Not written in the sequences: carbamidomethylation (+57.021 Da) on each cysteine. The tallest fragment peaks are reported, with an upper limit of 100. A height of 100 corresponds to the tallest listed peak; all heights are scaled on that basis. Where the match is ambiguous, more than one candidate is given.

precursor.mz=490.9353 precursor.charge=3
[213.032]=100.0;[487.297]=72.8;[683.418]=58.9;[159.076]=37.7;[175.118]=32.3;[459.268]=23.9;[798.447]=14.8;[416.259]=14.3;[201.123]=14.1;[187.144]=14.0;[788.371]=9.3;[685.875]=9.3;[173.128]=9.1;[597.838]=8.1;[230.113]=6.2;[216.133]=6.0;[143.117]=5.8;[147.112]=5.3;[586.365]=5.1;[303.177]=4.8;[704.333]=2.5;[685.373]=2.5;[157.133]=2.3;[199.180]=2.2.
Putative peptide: TGADLSKDPVALQR
Conf.: high
Mods: none
Monoisotopic mass: 1469.7838 Da
Precursor error: +0.2 ppm
Share of listed intensity explained: 62%
Cleavages seen: 10 of 13
Precursor neutral mass: 1469.784 Da
Residues whose order the peaks leave open: D4-K7
What each peak is: 175.118 y1 +R | 303.177 y2 +Q | 416.259 y3 +L | 487.297 y4 +A | 586.365 y5 +V | 683.418 y6 +P | 798.447 y7 +D | 685.373 y13++ | 159.076 b2 +TG | 230.113 b3 +A | 788.371 b8 | 173.128 LS-CO internal | 201.123 LS internal | 216.133 SK internal

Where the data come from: Peptides were produced with trypsin as the protease. Source instrument: Q Exactive HF.